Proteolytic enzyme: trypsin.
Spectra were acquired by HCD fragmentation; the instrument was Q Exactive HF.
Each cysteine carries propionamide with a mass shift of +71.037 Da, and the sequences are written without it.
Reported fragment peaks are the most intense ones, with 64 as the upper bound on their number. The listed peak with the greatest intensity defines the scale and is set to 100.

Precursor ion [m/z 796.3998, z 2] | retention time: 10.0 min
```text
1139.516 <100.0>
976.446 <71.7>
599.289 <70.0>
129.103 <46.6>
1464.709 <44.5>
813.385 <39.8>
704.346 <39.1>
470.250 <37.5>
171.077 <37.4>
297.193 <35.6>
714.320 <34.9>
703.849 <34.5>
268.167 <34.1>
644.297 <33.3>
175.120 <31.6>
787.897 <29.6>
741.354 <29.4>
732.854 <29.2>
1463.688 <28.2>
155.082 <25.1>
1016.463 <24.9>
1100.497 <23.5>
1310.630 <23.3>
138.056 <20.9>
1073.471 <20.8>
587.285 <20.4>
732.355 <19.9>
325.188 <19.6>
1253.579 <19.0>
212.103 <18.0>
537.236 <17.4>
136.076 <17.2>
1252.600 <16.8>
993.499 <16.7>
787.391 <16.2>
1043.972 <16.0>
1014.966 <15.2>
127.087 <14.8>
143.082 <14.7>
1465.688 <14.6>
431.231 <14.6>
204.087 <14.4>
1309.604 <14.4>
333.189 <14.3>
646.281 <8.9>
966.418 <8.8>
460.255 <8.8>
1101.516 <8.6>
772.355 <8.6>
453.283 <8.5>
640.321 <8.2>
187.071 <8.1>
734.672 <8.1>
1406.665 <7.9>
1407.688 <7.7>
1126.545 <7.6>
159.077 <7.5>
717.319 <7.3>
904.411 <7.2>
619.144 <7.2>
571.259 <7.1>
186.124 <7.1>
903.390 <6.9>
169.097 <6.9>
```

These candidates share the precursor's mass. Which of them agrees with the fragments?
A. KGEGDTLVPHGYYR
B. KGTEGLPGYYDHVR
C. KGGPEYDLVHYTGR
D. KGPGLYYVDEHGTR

Selected: D, KGPGLYYVDEHGTR. Looking at matched b and y ions, we get 6 for A, 6 for B, 8 for C and 17 for D.

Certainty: high, 99%
Fragment ions:
127.087 → int GP-CO
136.076 → imm(Y)
155.082 → int GP
159.077 → int GT
169.097 → b2-NH3+
175.120 → y1+
186.124 → b2+
212.103 → int GPG
268.167 → int PGL
325.188 → int GPGL
333.189 → y3+
431.231 → b8-NH3++
453.283 → b5+
470.250 → y4+
599.289 → y5+
703.849 → y12++
704.346 → y12++ isotope
714.320 → y6+
732.355 → y13++
732.854 → y13++ isotope
787.391 → p-H2O++
787.897 → p-NH3++
813.385 → y7+
976.446 → y8+
993.499 → b9+
1139.516 → y9+
1252.600 → y10+
1309.604 → y11+
1406.665 → y12+
1463.688 → y13+